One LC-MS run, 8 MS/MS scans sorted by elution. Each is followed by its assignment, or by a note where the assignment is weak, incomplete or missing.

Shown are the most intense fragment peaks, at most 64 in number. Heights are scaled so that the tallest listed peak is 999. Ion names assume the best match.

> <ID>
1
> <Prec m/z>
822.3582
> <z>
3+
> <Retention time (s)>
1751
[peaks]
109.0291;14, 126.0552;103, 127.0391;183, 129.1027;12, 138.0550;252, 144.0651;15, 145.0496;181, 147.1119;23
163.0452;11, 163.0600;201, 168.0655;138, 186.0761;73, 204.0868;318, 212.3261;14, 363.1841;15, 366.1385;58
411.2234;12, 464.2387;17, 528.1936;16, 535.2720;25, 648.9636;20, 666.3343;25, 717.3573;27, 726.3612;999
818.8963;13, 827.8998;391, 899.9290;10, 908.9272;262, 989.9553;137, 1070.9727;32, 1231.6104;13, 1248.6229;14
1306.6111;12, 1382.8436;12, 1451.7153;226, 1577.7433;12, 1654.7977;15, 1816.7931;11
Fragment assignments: y_1 (147.1119), y_3 (363.1841), y_4 (464.2387), y_5 (535.2720), y_1-H2O (129.1027), HexNAc fragment oxonium (138.0550), HexNAc fragment oxonium (144.0651), HexNAc-2H2O oxonium (168.0655), HexNAc-H2O oxonium (186.0761), HexNAc oxonium (204.0868), HexHexNAc oxonium (366.1385), Hex2HexNAc oxonium (528.1936), Y1 2+ (726.3612), Y2 2+ (827.8998), Y3 2+ (908.9272), Y4 2+ (989.9553), Y5 2+ (1070.9727), Y0 (1248.6229), Y1 (1451.7153), Y2 (1654.7977)
Peptide candidates: {"ARN[Glycan:HexNAc2Hex5]IC[Carbamidomethyl]VATSEK": "very likely, 90%"}

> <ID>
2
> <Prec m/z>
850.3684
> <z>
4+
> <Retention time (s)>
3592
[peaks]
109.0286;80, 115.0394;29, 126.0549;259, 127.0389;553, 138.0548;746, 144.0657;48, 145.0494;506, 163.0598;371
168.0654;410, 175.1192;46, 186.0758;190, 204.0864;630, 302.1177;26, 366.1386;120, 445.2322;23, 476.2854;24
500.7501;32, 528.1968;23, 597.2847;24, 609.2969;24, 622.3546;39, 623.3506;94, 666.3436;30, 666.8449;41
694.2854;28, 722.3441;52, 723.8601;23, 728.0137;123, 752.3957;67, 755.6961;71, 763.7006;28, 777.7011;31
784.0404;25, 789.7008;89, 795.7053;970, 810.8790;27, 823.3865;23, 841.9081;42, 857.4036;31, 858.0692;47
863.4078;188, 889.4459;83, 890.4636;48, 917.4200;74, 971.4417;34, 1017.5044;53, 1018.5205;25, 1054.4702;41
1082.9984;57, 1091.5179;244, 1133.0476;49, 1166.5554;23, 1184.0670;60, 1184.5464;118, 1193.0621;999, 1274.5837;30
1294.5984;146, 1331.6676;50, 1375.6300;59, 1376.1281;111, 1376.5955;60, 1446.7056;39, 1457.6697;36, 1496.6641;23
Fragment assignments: nothing assigned
Peptide candidates: no reliable match

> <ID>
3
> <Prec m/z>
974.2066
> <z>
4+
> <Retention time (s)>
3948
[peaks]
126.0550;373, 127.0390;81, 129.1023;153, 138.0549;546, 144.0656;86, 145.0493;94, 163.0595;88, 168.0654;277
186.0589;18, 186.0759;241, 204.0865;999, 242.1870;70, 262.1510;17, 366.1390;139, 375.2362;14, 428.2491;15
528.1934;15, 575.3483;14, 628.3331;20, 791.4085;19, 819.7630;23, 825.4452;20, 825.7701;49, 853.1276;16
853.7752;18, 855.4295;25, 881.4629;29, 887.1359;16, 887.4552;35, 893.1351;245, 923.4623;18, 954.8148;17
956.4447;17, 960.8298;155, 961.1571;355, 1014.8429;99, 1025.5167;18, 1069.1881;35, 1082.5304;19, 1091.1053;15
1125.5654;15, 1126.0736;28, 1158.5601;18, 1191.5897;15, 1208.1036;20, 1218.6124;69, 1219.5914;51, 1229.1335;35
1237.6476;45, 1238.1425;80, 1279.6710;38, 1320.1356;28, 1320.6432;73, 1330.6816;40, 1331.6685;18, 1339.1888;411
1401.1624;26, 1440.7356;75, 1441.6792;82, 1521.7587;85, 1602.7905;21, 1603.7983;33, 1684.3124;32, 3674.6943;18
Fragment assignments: y_2 (262.1510), y_3 (375.2362), y_5 (575.3483), b_2 (242.1870), b_4 (428.2491), b_6 (628.3331), b_7 (791.4085), HexNAc fragment oxonium (138.0549), HexNAc fragment oxonium (144.0656), HexNAc-2H2O oxonium (168.0654), HexNAc-H2O oxonium (186.0759), HexNAc oxonium (204.0865), HexHexNAc oxonium (366.1390), Hex2HexNAc oxonium (528.1934), Y0 3+ (825.4452), Y1 3+ (893.1351), Y2 3+ (960.8298), Y3 3+ (1014.8429), Y0 2+ (1237.6476), Y1 2+ (1339.1888), Y2 2+ (1440.7356), Y3 2+ (1521.7587), Y4 2+ (1602.7905), Y2 3+ isotope (961.1571), Y0 2+ isotope (1238.1425)
Peptide candidates: {"LKGEAEYQEIRNPN[Glycan:HexNAc3Hex5]GTVTVISR": "very likely, 90%"}

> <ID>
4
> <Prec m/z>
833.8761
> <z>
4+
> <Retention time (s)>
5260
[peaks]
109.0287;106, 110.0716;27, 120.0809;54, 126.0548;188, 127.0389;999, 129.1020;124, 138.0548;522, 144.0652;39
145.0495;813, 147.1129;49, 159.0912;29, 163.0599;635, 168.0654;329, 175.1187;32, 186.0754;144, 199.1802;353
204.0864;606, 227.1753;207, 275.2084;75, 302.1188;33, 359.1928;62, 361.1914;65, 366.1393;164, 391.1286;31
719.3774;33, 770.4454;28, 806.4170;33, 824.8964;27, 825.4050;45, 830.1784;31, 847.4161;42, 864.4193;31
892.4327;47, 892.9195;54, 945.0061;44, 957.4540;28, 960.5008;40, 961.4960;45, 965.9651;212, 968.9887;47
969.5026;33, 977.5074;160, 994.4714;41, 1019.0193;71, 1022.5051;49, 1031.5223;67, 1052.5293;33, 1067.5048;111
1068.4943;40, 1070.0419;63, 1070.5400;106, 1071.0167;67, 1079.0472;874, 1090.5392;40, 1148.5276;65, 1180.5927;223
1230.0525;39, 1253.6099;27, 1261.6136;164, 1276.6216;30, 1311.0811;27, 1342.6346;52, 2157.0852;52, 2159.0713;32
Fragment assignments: y_1 (147.1129), y_2 (275.2084), y_14 2+ (864.4193), b_2 (227.1753), y_1-H2O (129.1020), a_2 (199.1802), HexNAc fragment oxonium (138.0548), HexNAc fragment oxonium (144.0652), HexNAc-2H2O oxonium (168.0654), HexNAc-H2O oxonium (186.0754), HexNAc oxonium (204.0864), HexHexNAc oxonium (366.1393), Y0 2+ (977.5074), Y1 2+ (1079.0472), Y2 2+ (1180.5927), Y3 2+ (1261.6136), Y4 2+ (1342.6346), Y1 (2157.0852), imm H (110.0716), imm F (120.0809)
Peptide candidates: {"LLFFDNYEHN[Glycan:HexNAc2Hex6]TSVVKK": "very likely, 90%"}

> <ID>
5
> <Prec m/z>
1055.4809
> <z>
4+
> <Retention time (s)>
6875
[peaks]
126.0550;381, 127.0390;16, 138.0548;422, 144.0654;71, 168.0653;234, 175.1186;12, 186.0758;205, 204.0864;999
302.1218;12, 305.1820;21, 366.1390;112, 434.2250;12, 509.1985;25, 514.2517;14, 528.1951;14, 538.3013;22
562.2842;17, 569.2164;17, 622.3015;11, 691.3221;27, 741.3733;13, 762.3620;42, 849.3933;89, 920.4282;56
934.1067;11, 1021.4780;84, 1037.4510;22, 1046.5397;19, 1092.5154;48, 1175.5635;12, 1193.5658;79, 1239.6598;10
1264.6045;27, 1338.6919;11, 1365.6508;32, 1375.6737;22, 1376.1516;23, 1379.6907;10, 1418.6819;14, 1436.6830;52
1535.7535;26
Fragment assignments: nothing assigned
Peptide candidates: not identified

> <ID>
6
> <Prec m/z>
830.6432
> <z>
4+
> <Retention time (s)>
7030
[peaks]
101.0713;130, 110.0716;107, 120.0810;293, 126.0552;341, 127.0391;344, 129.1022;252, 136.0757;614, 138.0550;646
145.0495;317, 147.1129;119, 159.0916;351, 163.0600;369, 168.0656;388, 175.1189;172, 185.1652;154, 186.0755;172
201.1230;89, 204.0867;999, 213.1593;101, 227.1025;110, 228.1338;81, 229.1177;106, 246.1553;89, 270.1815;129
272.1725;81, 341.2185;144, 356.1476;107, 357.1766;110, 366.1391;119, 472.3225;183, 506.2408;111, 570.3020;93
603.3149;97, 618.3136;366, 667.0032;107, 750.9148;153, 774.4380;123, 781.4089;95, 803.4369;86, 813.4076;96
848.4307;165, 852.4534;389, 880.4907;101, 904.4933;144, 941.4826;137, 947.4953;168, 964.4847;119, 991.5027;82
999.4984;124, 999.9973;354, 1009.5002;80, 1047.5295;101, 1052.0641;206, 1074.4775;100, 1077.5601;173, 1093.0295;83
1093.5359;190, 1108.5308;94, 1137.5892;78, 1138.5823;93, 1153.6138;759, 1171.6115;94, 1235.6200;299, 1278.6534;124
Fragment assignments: y_1 (175.1189), y_2 (246.1553), y_4 (506.2408), y_7 (803.4369), y_8 (904.4933), y_14 2+ (750.9148), b_2 (213.1593), b_3 (341.2185), b_5 (603.3149), a_2 (185.1652), HexNAc fragment oxonium (138.0550), HexNAc-2H2O oxonium (168.0656), HexNAc-H2O oxonium (186.0755), HexNAc oxonium (204.0867), HexHexNAc oxonium (366.1391), Y0 2+ (1052.0641), Y1 2+ (1153.6138), imm Q (101.0713), imm F (120.0810)
Peptide candidates: {"VLQFDPGTKN[Glycan:HexNAc2Hex5]VTALLMEAR": "very likely, 90%"}

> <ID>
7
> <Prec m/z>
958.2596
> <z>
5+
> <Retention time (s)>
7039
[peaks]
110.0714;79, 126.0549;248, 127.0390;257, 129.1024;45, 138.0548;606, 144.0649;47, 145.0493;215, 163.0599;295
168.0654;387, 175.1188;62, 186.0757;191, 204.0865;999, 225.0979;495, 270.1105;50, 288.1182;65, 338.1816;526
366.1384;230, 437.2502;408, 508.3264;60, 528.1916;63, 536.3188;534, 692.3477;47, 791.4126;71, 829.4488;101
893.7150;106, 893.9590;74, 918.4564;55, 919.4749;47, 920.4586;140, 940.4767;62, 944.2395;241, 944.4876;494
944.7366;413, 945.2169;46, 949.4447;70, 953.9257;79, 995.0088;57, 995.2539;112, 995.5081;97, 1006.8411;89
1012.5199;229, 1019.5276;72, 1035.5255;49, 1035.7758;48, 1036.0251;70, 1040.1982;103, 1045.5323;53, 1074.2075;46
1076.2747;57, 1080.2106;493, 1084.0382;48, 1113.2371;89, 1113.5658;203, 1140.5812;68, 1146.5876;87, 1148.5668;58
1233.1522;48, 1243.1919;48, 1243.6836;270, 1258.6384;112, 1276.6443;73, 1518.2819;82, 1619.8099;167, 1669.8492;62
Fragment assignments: y_1 (175.1188), y_6 (692.3477), y_7 (791.4126), y_8 (920.4586), y_9 (1019.5276), y_19 2+ (1084.0382), y_20 2+ (1140.5812), y_28 2+ (1518.2819), y_28 3+ (1012.5199), y_29 3+ (1045.5323), b_2 (225.0979), b_3 (338.1816), b_4 (437.2502), b_5 (536.3188), a_5 (508.3264), HexNAc fragment oxonium (138.0548), HexNAc fragment oxonium (144.0649), HexNAc-2H2O oxonium (168.0654), HexNAc-H2O oxonium (186.0757), HexNAc oxonium (204.0865), HexHexNAc oxonium (366.1384), Hex2HexNAc oxonium (528.1916), Y1 4+ (944.2395), Y2 4+ (995.0088), Y3 4+ (1035.5255), Y1 3+ (1258.6384), imm H (110.0714), Y1 4+ isotope (944.4876), Y1 4+ 2nd isotope (944.7366), Y2 4+ isotope (995.2539), Y2 4+ 2nd isotope (995.5081), Y3 4+ isotope (1035.7758), Y3 4+ 2nd isotope (1036.0251)
Peptide candidates: {"SHIVVPAN[Glycan:HexNAc2Hex5]TTSAILSGLRPYSSYHVEVQAFNGR": "very likely, 90%"}

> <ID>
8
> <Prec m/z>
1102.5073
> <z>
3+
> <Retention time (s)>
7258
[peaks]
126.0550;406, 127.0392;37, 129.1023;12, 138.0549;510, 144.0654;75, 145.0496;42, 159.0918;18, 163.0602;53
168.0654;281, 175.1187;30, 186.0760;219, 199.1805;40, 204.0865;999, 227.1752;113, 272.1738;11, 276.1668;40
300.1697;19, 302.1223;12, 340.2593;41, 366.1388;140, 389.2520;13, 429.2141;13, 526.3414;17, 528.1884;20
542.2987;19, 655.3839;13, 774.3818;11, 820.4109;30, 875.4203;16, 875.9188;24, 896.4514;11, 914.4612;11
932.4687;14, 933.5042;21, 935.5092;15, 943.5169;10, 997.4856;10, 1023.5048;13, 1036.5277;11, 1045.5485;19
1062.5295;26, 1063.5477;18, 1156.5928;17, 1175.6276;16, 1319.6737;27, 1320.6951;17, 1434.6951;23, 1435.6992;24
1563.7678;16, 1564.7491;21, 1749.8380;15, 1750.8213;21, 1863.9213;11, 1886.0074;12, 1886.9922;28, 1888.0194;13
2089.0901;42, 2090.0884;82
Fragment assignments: y_1 (175.1187), y_2 (276.1668), y_3 (389.2520), b_2 (227.1752), b_3 (340.2593), b_4 (526.3414), b_5 (655.3839), b_8 (914.4612), b_10 (1156.5928), y_5-H2O 2+ (300.1697), b_8-H2O (896.4514), a_2 (199.1805), HexNAc fragment oxonium (138.0549), HexNAc fragment oxonium (144.0654), HexNAc-2H2O oxonium (168.0654), HexNAc-H2O oxonium (186.0760), HexNAc oxonium (204.0865), HexHexNAc oxonium (366.1388), Hex2HexNAc oxonium (528.1884), Y0 2+ (943.5169), Y0 (1886.0074), Y1 (2089.0901), int(IWE) (429.2141), int(LIWE) (542.2987), imm W (159.0918), Y1 isotope (2090.0884)
Peptide candidates: {"ILIWEDGSLEINN[Glycan:HexNAc3Hex5]ITR": "very likely, 90%"}

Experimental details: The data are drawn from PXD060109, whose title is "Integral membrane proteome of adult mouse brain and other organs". The sample comes from Mus musculus. Recorded for this sample: genotype: wild type; material: forebrain; extract: integral membrane fraction (carbonate-extracted); time: adult. Cleavage enzyme: trypsin.